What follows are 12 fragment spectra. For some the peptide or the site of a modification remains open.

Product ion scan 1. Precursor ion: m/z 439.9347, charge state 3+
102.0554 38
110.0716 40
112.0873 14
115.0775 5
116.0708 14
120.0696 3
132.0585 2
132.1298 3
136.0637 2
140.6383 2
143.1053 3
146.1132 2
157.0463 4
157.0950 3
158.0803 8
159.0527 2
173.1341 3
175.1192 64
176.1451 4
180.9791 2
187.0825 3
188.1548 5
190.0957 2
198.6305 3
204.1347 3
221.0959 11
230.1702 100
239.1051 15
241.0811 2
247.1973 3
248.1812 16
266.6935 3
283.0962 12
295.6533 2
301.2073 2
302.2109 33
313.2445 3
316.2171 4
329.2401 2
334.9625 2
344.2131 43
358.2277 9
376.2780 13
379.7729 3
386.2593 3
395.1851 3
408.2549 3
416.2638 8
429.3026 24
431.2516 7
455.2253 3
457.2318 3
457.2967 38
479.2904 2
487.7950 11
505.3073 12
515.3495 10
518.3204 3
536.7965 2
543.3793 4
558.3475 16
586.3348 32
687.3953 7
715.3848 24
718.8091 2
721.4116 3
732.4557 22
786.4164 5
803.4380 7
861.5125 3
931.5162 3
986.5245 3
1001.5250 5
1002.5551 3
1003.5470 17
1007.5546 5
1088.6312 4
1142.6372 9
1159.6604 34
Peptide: [TMT6plex]-NLEEAK[TMT6plex]R
Chance of being right: 99%
Runners-up: n/a
Peaks accounted for: 230.17 [tag ion]; 175.12 [y1]; 344.21 [b1]; 457.30 [b2]; 102.06 [immonium E]; 302.21 [y3^2+]; 586.33 [b3]; 429.30 [a2]; 715.38 [b4]; 732.46 [y4]; 558.35 [a3]; 112.09 [immonium R-17]; 487.80 [y6^2+]; 515.35 [y2-17]; 431.25 [y5^2+]; 786.42 [b5]; 316.22 [a1]; 861.51 [y5]; 266.69 [y2^2+]; 479.29 [y6-17^2+]

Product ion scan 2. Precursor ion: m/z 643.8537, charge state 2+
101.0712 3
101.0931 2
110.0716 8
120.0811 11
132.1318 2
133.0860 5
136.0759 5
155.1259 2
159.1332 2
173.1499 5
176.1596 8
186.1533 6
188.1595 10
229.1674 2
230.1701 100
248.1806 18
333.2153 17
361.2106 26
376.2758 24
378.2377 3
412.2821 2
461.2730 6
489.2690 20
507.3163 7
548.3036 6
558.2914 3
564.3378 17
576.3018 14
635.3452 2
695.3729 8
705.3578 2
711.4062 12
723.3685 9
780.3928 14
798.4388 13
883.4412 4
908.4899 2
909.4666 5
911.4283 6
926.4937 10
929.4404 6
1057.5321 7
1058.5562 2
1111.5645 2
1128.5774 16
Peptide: [TMT6plex]-MQSFGMK[TMT6plex]
Chance of being right: 99%
Runners-up: n/a
Peaks accounted for: 230.17 [tag ion]; 361.21 [b1]; 376.28 [y1]; 489.27 [b2]; 564.34 [y3]; 333.22 [a1]; 576.30 [b3]; 780.39 [b5]; 798.44 [y5]; 711.41 [y4]; 120.08 [immonium F]; 926.49 [y6]; 723.37 [b4]; 695.37 [a4]; 507.32 [y2]; 548.30 [a3]; 461.27 [a2]; 911.43 [b6]; 909.47 [y6-17]; 883.44 [a6]; 101.07 [immonium Q]; 558.29 [b3-18]; 705.36 [b4-18]; 908.49 [y6-18]; 635.35 [precursor-17^2+]

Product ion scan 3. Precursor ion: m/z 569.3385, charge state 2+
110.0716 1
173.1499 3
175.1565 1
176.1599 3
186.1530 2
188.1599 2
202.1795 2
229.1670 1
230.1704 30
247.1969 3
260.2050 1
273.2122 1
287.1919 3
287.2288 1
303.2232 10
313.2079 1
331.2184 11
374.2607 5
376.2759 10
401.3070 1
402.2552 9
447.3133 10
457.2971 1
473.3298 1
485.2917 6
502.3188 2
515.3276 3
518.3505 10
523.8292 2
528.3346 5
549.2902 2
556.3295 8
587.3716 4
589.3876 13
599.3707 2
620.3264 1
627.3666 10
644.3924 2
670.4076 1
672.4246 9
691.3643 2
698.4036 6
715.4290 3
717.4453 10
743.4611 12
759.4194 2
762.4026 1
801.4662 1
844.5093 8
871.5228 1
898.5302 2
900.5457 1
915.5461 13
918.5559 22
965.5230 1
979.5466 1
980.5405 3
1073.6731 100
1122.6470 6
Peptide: [TMT6plex]-TAM[Oxidation]AAAK[TMT6plex]
Chance of being right: 99%
Runners-up: n/a
Peaks accounted for: 230.17 [tag ion]; 589.39 [y4]; 743.46 [y6-64]; 331.22 [b1]; 627.37 [b5-64]; 376.28 [y1]; 518.35 [y3]; 303.22 [a1]; 447.31 [y2]; 402.26 [b2]; 672.42 [y5-64]; 556.33 [b4-64]; 485.29 [b3-64]; 698.40 [b6-64]; 374.26 [a2]; 691.36 [b5]; 549.29 [b3]; 620.33 [b4]; 762.40 [b6]

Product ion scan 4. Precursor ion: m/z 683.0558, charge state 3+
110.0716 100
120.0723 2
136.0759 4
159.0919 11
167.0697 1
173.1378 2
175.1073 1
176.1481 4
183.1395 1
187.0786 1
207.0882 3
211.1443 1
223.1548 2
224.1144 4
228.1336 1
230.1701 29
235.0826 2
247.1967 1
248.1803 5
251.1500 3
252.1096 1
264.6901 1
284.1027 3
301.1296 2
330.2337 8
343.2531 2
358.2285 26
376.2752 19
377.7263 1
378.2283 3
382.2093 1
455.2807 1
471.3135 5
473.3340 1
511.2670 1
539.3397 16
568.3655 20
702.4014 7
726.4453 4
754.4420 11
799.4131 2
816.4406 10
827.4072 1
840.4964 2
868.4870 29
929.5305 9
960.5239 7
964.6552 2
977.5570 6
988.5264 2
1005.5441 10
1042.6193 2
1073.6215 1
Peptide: [TMT6plex]-QPLWNHLLNYYK[TMT6plex]
Chance of being right: 99%
Runners-up: n/a
Peaks accounted for: 110.07 [immonium H]; 230.17 [tag ion]; 868.49 [b5]; 358.23 [b1]; 568.37 [b3]; 376.28 [y1]; 539.34 [y2]; 754.44 [b4]; 159.09 [immonium W]; 816.44 [y4]; 1005.54 [b6]; 929.53 [y5]; 330.23 [a1]; 702.40 [y3]; 977.56 [a6]; 136.08 [immonium Y]; 224.11 [int NH-28]; 726.45 [a4]; 251.15 [int HL]; 988.53 [b6-17]; 840.50 [a5]; 301.13 [int WN]; 1042.62 [y6]; 223.15 [int HL-28]; 799.41 [y4-17]; 511.27 [int PLWN]; 211.14 [int PL]; 252.11 [int NH]; 228.13 [int LN]; 455.28 [b2]

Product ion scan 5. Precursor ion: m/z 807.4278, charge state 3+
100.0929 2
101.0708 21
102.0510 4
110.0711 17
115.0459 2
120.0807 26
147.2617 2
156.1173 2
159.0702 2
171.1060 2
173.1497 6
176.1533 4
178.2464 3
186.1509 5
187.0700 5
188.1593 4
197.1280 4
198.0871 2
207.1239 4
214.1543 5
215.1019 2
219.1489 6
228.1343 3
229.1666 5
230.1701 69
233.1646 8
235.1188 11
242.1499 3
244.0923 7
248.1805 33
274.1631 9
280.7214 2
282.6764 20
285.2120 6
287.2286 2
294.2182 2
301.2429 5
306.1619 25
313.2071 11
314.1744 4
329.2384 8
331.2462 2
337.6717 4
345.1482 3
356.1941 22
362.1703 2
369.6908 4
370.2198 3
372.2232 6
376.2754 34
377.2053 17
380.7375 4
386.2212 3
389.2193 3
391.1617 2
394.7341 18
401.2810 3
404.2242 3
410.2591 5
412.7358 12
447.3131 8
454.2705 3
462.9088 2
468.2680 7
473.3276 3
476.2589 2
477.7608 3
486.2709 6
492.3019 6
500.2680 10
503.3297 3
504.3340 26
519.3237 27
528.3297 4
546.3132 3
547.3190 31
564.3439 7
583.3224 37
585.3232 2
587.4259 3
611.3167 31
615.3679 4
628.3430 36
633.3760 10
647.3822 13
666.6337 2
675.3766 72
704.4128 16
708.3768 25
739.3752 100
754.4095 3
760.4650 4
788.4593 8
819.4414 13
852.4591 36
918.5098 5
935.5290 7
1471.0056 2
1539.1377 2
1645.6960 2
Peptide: [TMT6plex]-M[Oxidation]PHQLFIGGEFVDAEGAK[TMT6plex]
Chance of being right: 99%
Runners-up: n/a
Peaks accounted for: 739.38 [b4]; 675.38 [b4-64]; 230.17 [tag ion]; 583.32 [a3]; 852.46 [b5]; 376.28 [y1]; 611.32 [b3]; 547.32 [b3-64]; 120.08 [immonium F]; 504.33 [y3]; 306.16 [b3^2+]; 101.07 [immonium Q]; 110.07 [immonium H]; 377.21 [b1]; 704.41 [y5]; 819.44 [y6]; 633.38 [y4]; 500.27 [b6^2+]; 447.31 [y2]; 788.46 [b5-64]; 244.09 [int GGE]; 935.53 [b6-64]; 918.51 [y7]; 410.26 [b2-64]; 615.37 [y4-18]; 228.13 [int IGG]; 389.22 [int QLF]; 585.32 [b8^2+]; 476.26 [int PHQL]; 391.16 [int GGEF]; 362.17 [int FVD]

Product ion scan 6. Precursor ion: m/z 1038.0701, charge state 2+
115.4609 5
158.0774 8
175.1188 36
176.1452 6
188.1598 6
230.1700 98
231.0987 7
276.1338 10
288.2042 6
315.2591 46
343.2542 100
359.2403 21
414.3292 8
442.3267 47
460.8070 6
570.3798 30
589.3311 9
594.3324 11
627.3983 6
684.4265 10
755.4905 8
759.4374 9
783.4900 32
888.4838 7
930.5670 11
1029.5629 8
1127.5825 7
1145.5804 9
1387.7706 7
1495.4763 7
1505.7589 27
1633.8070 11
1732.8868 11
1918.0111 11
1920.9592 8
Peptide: [TMT6plex]-LVQGGVFQEEAVTEALR
Chance of being right: 99%
Runners-up: n/a
Peaks accounted for: 343.25 [b1]; 230.17 [tag ion]; 442.33 [b2]; 315.26 [a1]; 175.12 [y1]; 783.49 [b6]; 570.38 [b3]; 1505.76 [y14]; 359.24 [y3]; 1633.81 [y15]; 1732.89 [y16]; 930.57 [b7]; 684.43 [b5]; 276.13 [int FQ]; 589.33 [y5]; 1145.58 [y10]; 759.44 [y7]; 1029.56 [precursor-17^2+]; 414.33 [a2]; 888.48 [y8]; 231.10 [int TE]; 1127.58 [y10-18]; 627.40 [b4]; 288.20 [y2]

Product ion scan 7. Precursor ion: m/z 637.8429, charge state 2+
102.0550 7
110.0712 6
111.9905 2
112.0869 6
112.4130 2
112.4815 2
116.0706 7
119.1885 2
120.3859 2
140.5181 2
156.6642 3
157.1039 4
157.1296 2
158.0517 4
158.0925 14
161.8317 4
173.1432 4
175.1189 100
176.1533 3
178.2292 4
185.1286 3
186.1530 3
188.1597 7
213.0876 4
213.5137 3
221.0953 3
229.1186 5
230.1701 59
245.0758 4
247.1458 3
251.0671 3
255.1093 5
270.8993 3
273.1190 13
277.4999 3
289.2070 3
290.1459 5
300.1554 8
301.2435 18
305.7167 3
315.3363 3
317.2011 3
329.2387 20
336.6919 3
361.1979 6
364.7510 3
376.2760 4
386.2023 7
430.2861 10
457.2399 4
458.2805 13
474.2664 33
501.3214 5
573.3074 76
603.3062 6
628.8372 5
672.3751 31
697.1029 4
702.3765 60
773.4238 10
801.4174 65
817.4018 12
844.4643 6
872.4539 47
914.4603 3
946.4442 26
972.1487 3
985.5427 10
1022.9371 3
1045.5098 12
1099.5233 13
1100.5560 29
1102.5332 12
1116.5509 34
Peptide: [TMT6plex]-VEDVEALDR
Chance of being right: 99%
Runners-up: n/a
Peaks accounted for: 175.12 [y1]; 573.31 [b3]; 801.42 [b5]; 702.38 [y6]; 230.17 [tag ion]; 872.45 [b6]; 474.27 [y4]; 672.38 [b4]; 1100.56 [b8]; 946.44 [y8]; 329.24 [b1]; 301.24 [a1]; 158.09 [y1-17]; 273.12 [y2-17]; 458.28 [b2]; 817.40 [y7]; 430.29 [a2]; 773.42 [a5]; 985.54 [b7]; 300.16 [int VEA]; 102.06 [immonium E]; 386.20 [y3-17]; 844.46 [a6]; 112.09 [immonium R-17]; 603.31 [y5]; 229.12 [int VE]; 628.84 [precursor-18^2+]; 290.15 [y2]; 457.24 [y4-17]; 245.08 [int ED]; 185.13 [int AL]

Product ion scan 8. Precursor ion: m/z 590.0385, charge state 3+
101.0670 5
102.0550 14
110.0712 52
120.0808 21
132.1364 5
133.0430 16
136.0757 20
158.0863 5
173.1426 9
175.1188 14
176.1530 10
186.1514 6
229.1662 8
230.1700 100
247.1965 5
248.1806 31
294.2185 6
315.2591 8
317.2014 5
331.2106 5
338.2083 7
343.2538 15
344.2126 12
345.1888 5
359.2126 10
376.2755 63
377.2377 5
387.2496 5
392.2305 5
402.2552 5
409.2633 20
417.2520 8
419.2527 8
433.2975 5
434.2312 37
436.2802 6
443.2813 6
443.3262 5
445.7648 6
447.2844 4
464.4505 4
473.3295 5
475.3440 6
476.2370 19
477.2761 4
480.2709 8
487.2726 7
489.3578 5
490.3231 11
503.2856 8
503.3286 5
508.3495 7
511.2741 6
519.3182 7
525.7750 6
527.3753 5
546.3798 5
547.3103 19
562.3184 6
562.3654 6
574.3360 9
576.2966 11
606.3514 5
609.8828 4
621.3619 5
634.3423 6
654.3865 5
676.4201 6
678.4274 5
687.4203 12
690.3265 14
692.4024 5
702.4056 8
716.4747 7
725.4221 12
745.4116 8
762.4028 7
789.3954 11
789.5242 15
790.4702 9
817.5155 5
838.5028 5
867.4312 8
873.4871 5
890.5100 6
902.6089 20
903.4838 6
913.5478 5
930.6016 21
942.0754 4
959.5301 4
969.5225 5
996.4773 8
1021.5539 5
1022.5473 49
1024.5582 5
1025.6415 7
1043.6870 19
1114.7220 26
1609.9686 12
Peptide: [TMT6plex]-K[TMT6plex]ETLLAMFK[TMT6plex]
Chance of being right: 99%
Runners-up: n/a
Peaks accounted for: 230.17 [tag ion]; 376.28 [y1]; 1114.72 [b6]; 120.08 [immonium F]; 930.60 [b4]; 902.61 [a4]; 409.26 [b3^2+]; 1043.69 [b5]; 789.52 [a3]; 102.06 [immonium E]; 725.42 [y4]; 716.47 [b2]; 294.22 [b1^2+]; 838.50 [y5]; 654.39 [y3]; 817.52 [b3]

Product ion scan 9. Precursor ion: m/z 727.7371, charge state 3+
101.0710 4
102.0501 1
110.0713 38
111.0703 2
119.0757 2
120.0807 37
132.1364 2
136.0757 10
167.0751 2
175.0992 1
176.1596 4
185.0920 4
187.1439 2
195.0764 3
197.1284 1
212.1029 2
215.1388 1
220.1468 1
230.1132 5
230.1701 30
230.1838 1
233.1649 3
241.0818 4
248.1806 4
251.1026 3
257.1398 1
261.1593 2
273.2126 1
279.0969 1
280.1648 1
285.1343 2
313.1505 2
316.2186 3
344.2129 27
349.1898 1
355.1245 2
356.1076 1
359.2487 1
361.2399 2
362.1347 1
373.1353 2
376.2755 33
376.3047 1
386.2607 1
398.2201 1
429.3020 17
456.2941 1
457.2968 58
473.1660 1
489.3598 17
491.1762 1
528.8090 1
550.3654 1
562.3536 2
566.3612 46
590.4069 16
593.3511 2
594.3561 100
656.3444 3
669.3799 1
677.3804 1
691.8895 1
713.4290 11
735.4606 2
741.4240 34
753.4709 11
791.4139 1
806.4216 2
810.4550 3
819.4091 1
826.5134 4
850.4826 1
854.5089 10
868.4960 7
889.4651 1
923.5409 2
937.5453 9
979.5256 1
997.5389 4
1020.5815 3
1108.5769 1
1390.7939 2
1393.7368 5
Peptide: [TMT6plex]-NLHFLTTQEDYTLK[TMT6plex]
Chance of being right: 99%
Runners-up: n/a
Peaks accounted for: 594.36 [b3]; 457.30 [b2]; 566.36 [a3]; 110.07 [immonium H]; 120.08 [immonium F]; 741.42 [b4]; 376.28 [y1]; 230.17 [tag ion]; 344.21 [b1]; 489.36 [y2]; 429.30 [a2]; 590.41 [y3]; 713.43 [a4]; 753.47 [y4]; 136.08 [immonium Y]; 854.51 [b5]; 937.55 [b6-18]; 868.50 [y5]; 230.11 [int TQ]; 997.54 [y6]; 826.51 [a5]; 101.07 [immonium Q]; 233.16 [int FL-28]; 316.22 [a1]; 251.10 [int DY-28]; 355.12 [int QED-18]; 261.16 [int FL]; 187.14 [int LT-28]; 735.46 [y4-18]; 285.13 [int HF]; 212.10 [int TQ-18]; 373.14 [int QED]; 215.14 [int LT]; 257.14 [int HF-28]; 979.53 [y6-18]; 359.25 [y1-17]; 528.81 [b7^2+]; 850.48 [y5-18]; 1108.58 [y7-17]; 197.13 [int LT-18]; 398.22 [int LHF]; 279.10 [int DY]

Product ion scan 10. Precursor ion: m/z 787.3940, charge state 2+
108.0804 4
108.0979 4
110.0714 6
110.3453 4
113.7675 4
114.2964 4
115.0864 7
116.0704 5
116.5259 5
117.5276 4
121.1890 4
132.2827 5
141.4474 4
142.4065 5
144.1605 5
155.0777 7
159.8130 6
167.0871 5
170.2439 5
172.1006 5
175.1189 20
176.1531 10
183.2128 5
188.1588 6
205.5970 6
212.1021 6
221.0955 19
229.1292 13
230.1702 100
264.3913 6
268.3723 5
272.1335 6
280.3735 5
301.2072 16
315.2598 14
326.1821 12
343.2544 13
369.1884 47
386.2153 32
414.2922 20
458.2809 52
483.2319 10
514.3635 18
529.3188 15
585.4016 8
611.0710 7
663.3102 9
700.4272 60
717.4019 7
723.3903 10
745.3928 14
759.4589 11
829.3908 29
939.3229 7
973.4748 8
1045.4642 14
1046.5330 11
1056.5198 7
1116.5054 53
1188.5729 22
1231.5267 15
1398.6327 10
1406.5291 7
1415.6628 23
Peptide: [TMT6plex]-LDASEGGGGTNPGGR
Chance of being right: 99%
Runners-up: n/a
Peaks accounted for: 230.17 [tag ion]; 1116.51 [y13]; 458.28 [b2]; 369.19 [y4-17]; 386.22 [y4]; 829.39 [y10]; 1188.57 [b11]; 175.12 [y1]; 529.32 [b3]; 1231.53 [y14]; 315.26 [a1]; 1045.46 [y12]; 745.39 [b5]; 343.25 [b1]; 483.23 [y5-17]; 973.47 [b9]; 1056.52 [b10-18]; 717.40 [a5]; 212.10 [int NP]; 272.13 [y3-17]

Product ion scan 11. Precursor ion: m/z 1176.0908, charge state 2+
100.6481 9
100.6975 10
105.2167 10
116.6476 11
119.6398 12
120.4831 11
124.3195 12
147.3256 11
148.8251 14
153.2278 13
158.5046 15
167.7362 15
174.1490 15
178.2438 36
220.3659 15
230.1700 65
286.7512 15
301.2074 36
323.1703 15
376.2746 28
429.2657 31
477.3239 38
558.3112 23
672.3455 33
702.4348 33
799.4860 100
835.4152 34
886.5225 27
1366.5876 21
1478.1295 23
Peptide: [TMT6plex]-AQENYEGSEEVSPPQTK[TMT6plex]
Chance of being right: 99%
Runners-up: n/a
Peaks accounted for: 799.49 [y5]; 230.17 [tag ion]; 477.32 [y2]; 301.21 [b1]; 835.42 [b5]; 672.35 [b4]; 702.43 [y4]; 429.27 [b2]; 376.27 [y1]; 886.52 [y6]; 558.31 [b3]; 1366.59 [b10]; 323.17 [int PPQ]

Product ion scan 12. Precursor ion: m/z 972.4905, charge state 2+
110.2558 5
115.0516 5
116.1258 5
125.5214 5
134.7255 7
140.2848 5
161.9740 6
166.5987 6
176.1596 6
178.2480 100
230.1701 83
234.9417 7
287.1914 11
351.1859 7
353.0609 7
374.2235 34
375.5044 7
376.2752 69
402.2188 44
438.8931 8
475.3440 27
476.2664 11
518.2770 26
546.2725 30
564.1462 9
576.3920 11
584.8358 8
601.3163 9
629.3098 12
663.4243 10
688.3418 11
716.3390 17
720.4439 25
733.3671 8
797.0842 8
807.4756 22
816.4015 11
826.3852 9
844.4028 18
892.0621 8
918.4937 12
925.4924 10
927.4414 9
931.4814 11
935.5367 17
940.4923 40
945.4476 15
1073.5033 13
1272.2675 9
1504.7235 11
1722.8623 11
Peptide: no reliable match

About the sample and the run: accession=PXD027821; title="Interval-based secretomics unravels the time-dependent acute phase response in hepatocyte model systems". Biological source: Homo sapiens. Proteins were cut into peptides with trypsin. Spectra from Q Exactive.